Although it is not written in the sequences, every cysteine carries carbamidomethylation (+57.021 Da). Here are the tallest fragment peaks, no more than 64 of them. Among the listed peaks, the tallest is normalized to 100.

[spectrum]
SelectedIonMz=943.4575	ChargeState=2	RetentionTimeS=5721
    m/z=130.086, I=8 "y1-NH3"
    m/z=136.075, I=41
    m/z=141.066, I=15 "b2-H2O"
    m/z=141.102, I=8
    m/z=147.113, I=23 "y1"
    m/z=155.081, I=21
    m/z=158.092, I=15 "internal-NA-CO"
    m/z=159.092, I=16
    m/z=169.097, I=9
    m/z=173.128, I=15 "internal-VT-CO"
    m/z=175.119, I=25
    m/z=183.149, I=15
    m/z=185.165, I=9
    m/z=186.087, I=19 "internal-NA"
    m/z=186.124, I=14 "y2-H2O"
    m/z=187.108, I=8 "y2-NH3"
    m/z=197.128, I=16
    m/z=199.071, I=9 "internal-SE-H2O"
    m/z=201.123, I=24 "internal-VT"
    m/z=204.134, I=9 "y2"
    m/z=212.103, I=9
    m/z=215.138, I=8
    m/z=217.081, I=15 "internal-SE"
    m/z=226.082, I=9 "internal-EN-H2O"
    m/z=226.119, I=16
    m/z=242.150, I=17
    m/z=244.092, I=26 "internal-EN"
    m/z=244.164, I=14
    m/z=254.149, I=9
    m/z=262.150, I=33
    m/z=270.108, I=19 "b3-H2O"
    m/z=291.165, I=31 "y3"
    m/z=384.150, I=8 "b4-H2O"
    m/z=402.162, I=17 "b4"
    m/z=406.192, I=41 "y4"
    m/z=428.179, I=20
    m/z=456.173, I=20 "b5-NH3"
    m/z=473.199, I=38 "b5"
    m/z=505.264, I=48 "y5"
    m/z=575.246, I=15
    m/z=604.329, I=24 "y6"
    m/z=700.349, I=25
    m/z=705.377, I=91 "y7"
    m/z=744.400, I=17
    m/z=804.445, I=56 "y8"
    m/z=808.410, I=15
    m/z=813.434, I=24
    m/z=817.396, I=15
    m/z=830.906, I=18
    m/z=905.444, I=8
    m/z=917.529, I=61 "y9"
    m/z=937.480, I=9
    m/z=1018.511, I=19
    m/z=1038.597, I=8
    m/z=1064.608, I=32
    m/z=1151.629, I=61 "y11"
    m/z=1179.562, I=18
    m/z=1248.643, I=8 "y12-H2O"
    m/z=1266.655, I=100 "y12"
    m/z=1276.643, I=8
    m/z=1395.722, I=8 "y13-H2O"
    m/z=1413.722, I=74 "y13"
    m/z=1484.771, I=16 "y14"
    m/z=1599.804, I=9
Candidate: ASENAFDSFLVTVVDSGK
Match probability: 0.99
Precursor mass error: -5.3 ppm; Protein: Tenascin (TNC, P24821); Taxon: Homo sapiens; Observed mass: 1884.900 Da

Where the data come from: The biological source of the sample is Homo sapiens. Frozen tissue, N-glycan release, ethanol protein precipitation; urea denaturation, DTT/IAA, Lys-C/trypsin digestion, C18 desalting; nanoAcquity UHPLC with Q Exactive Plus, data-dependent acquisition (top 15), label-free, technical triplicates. Recorded for this sample: material: lung tissue; clinical group: lung adenocarcinoma tumor; method: nanoLC-MS/MS, Q Exactive Plus, data-dependent, label-free. The method of fragmentation was HCD.